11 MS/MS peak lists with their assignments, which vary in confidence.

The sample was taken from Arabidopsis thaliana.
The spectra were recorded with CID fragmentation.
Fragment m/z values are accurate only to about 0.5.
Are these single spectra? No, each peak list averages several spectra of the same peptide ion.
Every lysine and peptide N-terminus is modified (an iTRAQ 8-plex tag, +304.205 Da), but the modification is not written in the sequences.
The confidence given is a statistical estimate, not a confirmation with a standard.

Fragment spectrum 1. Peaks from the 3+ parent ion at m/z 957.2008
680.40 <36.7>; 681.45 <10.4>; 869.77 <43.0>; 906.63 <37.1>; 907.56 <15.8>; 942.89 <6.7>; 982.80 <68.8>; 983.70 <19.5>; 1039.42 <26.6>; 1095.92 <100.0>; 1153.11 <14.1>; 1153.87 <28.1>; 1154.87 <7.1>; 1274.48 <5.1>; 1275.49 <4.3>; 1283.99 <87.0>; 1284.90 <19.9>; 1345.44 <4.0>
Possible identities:
1) FLDLLPENPSGGLVTWDGRLPLR (possible, 60%)
2) none of these (possible, 40%)
Assigned peaks:
| m/z | ion |
|---|---|
| 1095.92 | y20^2 |
| 982.80 | y18^2 |
| 869.77 | y16^2 |
| 906.63 | b5 |
| 680.40 | b3 |
| 1039.42 | y19^2 |
| 907.56 | b5 isotope |
| 1153.11 | y21^2 |
| 681.45 | b3 isotope |

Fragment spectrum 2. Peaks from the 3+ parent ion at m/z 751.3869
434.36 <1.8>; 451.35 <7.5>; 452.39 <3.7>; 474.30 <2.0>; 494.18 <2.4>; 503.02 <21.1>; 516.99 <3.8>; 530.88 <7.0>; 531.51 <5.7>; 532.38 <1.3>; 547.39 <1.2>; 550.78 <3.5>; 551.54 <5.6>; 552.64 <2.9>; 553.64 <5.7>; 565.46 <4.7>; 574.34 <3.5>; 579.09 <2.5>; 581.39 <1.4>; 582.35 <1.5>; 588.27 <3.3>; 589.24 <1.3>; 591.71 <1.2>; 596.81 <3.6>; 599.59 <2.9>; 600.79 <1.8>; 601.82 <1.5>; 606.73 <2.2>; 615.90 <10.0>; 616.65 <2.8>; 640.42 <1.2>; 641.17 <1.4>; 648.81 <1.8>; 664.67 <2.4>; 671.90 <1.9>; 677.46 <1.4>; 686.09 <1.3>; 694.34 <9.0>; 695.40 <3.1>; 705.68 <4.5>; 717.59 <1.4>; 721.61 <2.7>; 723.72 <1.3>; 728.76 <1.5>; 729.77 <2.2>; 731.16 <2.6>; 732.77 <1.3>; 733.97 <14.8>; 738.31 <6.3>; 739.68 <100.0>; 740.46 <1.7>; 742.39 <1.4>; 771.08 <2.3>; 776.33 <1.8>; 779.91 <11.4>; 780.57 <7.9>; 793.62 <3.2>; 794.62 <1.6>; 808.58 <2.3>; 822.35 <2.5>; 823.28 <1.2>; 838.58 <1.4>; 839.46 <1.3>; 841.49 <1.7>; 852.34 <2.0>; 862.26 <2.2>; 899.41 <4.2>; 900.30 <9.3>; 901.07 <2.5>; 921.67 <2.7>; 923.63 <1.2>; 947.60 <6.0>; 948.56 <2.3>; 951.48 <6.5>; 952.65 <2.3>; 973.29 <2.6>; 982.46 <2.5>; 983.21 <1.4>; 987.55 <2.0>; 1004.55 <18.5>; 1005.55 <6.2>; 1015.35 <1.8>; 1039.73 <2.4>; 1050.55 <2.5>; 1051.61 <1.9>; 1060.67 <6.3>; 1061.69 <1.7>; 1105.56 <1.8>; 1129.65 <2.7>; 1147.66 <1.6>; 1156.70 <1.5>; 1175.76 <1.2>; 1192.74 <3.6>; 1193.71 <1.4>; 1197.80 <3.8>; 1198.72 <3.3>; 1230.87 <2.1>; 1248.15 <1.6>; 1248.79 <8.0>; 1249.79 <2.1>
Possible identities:
1) EIGLDDISTPNVYNQNR (confident, 99%)
Calculated monoisotopic mass: 2251.1387 Da
Explained intensity: 25%
Assigned peaks:
| m/z | ion |
|---|---|
| 503.02 | y8^2 |
| 1004.55 | y8 |
| 779.91 | b12^2 |
| 615.90 | b9-18^2 |
| 694.34 | y5 |
| 1248.79 | b9 |
| 1060.67 | b7 |
| 1005.55 | y8 isotope |
| 947.60 | b6 |
| 1192.74 | y10 |
| 596.81 | y10^2 |
| 695.40 | y5 isotope |
| 948.56 | b6 isotope |
| 1249.79 | b9 isotope |
| 1061.69 | b7 isotope |
| 1193.71 | y10 isotope |

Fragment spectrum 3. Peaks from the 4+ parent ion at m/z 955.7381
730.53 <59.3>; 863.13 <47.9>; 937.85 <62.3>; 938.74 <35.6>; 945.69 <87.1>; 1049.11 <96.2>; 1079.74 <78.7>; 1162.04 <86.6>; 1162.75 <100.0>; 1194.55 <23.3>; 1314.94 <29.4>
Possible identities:
1) SLVDLLPEINVVAGDPYNSDPIDPEFM(ox)GVEVR (possible, 60%)
2) none of these (possible, 40%)
Assigned peaks:
| m/z | ion |
|---|---|
| 945.69 | b6 |
| 1162.04 | y21^2 |
| 1079.74 | y9 |
| 1194.55 | y10 |

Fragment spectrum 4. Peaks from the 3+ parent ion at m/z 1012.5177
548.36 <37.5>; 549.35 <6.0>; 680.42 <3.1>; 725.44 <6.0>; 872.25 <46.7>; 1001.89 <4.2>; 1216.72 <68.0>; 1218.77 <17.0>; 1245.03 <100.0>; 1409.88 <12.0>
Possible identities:
1) QDMPYLQDGRPVDMVFNPLGVPSR (possible, 60%)
2) none of these (possible, 40%)
Assigned peaks:
| m/z | ion |
|---|---|
| 1245.03 | y22^2 |
| 1216.72 | y11 |
| 548.36 | b2 |
| 549.35 | b2 isotope |
| 725.44 | y7 |

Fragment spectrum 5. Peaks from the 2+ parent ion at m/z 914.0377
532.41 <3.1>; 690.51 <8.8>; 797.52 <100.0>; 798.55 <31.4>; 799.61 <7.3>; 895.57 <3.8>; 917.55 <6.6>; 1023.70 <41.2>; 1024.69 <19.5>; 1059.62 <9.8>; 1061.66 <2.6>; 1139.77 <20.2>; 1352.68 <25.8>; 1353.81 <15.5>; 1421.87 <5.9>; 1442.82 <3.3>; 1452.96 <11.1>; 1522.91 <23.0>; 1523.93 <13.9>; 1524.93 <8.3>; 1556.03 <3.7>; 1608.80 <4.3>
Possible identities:
1) AVVDDILPPAFLPR (confident, 99%)
Calculated monoisotopic mass: 1826.0609 Da
Explained intensity: 68%
Assigned peaks:
| m/z | ion |
|---|---|
| 797.52 | y7 |
| 1023.70 | y9 |
| 798.55 | y7 isotope |
| 1352.68 | y12 |
| 1024.69 | y9 isotope |
| 1353.81 | y12 isotope |
| 917.55 | b6 |
| 1556.03 | b12 |
| 1442.82 | b11 |
| 532.41 | y4 |

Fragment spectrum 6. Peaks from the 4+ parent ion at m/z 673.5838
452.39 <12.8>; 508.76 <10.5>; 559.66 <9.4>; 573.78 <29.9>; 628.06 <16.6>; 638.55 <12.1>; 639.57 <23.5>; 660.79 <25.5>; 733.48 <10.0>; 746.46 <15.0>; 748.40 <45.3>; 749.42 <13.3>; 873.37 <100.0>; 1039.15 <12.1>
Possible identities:
1) NVVESLEAMNEEEAMEMK (possible, 60%)
2) none of these (possible, 40%)
Assigned peaks:
| m/z | ion |
|---|---|
| 873.37 | y12^2 |
| 573.78 | b8^2 |
| 639.57 | b9^2 |
| 746.46 | b4 |

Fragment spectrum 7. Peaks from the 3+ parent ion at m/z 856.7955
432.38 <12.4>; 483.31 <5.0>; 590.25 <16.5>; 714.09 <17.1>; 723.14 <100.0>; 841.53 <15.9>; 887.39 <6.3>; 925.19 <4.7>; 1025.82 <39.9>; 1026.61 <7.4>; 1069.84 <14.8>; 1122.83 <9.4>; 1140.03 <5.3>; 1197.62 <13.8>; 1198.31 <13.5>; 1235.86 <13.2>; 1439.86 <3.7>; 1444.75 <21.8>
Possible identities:
1) IM(ox)LYSPVPMSPLESLASSAVR (probable, 90%)
Calculated monoisotopic mass: 2567.3646 Da
Explained intensity: 75%
Assigned peaks:
| m/z | ion |
|---|---|
| 723.14 | y14^2 |
| 1025.82 | b16^2 or b6 |
| 1444.75 | y14 |
| 714.09 | y14-18^2 |
| 590.25 | y6 |
| 841.53 | b4 |
| 1197.62 | b20^2 |
| 432.38 | y4 |
| 1439.86 | b10 |

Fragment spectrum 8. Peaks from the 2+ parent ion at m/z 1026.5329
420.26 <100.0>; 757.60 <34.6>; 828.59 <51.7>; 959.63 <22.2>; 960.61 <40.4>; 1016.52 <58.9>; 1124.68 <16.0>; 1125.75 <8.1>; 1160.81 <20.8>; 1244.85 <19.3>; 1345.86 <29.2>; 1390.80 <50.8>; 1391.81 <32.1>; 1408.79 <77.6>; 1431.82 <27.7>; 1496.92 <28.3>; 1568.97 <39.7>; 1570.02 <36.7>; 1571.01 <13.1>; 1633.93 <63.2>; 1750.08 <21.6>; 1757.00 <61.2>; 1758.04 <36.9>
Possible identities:
1) DLEM(ox)SNLTALSPLDGR (probable, 90%)
Calculated monoisotopic mass: 2051.0512 Da
Explained intensity: 39%
Assigned peaks:
| m/z | ion |
|---|---|
| 420.26 | b1 |
| 1408.79 | b10 |
| 828.59 | y8 |
| 1390.80 | y13 |
| 757.60 | y7 |
| 1391.81 | y13 isotope |

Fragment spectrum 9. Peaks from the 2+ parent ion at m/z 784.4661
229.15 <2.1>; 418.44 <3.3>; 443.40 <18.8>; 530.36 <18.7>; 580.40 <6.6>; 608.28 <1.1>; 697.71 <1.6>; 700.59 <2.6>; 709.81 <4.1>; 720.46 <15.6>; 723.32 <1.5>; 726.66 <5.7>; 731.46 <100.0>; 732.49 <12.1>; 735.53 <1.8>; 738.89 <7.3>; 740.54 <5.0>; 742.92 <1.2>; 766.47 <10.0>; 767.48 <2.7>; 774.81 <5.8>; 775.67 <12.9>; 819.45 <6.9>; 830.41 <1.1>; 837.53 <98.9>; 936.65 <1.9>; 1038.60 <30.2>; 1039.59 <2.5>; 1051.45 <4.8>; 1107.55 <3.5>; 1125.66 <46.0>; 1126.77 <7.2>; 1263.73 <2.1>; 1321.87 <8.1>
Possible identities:
1) LVDVPPLSPVEV (confident, 99%)
Calculated monoisotopic mass: 1566.9176 Da
Explained intensity: 84%
Assigned peaks:
| m/z | ion |
|---|---|
| 731.46 | b4 |
| 837.53 | y8 |
| 1125.66 | b8 |
| 1038.60 | b7 |
| 443.40 | y4 |
| 530.36 | y5 |
| 775.67 | parent-18^2 |
| 732.49 | b4 isotope |
| 1321.87 | b10 |
| 1126.77 | b8 isotope |
| 819.45 | y8-18 |
| 740.54 | y7 |
| 1051.45 | y10 |
| 1107.55 | b8-18 |
| 418.44 | b1 |
| 1039.59 | b7 isotope |
| 229.15 | y2-18 |

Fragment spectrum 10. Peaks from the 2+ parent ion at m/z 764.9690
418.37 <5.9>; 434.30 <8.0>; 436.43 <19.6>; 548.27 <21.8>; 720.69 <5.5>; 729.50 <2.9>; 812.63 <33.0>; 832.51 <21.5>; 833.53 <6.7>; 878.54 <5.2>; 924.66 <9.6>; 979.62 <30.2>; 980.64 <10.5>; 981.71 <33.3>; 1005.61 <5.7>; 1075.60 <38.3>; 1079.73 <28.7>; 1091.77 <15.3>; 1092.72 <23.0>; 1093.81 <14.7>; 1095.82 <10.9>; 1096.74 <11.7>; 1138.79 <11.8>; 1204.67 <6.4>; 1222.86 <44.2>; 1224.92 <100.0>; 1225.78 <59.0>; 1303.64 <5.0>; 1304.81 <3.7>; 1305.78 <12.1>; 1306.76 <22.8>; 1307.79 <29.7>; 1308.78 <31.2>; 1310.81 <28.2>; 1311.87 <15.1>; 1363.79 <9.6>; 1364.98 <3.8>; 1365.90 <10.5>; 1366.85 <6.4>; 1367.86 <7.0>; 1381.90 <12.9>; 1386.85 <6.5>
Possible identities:
1) SGVGNLFVK (probable, 90%)
Calculated monoisotopic mass: 1527.9234 Da
Explained intensity: 18%
Assigned peaks:
| m/z | ion |
|---|---|
| 981.71 | y6 |
| 979.62 | b7 |
| 548.27 | b3 |
| 832.51 | b6 |
| 980.64 | b7 isotope |
| 924.66 | y5 |
| 434.30 | y1-17 |
| 833.53 | b6 isotope |

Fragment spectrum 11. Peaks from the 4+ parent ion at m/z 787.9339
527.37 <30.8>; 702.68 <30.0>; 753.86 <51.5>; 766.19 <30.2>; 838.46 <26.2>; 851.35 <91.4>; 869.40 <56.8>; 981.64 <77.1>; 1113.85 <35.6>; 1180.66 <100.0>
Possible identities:
1) LFPGLYGQPSVAVVPDQDAPSSAPK (possible, 60%)
2) none of these (possible, 40%)
Assigned peaks:
| m/z | ion |
|---|---|
| 1180.66 | b8 |